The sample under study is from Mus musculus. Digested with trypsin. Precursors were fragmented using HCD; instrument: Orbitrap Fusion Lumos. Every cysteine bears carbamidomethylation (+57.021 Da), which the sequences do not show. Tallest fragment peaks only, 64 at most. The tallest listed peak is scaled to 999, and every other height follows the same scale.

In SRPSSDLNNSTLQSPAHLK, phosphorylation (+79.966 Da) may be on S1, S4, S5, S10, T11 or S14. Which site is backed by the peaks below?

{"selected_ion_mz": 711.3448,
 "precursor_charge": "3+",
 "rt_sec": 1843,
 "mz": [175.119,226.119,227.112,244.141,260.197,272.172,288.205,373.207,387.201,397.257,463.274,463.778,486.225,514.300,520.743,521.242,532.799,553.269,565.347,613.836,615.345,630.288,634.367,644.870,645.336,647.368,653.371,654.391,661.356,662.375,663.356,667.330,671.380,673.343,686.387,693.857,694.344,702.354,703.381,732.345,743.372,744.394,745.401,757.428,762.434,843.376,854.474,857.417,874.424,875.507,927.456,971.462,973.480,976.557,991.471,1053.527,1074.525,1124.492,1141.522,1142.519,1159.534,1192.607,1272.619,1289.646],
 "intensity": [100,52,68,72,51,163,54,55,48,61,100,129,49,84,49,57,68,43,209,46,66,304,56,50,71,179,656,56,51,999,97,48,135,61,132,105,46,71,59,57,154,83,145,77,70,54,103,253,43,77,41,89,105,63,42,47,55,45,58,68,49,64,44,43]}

Localized to S14: SRPSSDLNNSTLQS[+79.9663]PAHLK. Agreement with y6 at 732.345, y8 at 973.480 and b11 at 1159.534 is found for S14 but not for T11. Evidence: y6 at 732.345, y8 at 973.480 and y9 at 1074.525. Fits S14. Does not fit S10. S14 fits b6 at 630.288, b7 at 743.372 and b8 at 857.417; the alternative, S5, fails to.

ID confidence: 0.99
What each peak is:
227.112	b2-NH3
244.141	b2
260.197	y2
397.257	y3
486.225	b9++
520.743	b10-H2O++
521.242	b10-NH3++
565.347	y5
630.288	b6
634.367	y6-H3PO4
732.345	y6
743.372	b7
762.434	y7-H3PO4
843.376	y7-NH3
857.417	b8
875.507	y8-H3PO4
971.462	b9
973.480	y8
976.557	y9-H3PO4
1074.525	y9
1141.522	b11-H2O
1142.519	b11-NH3
1159.534	b11
1272.619	b12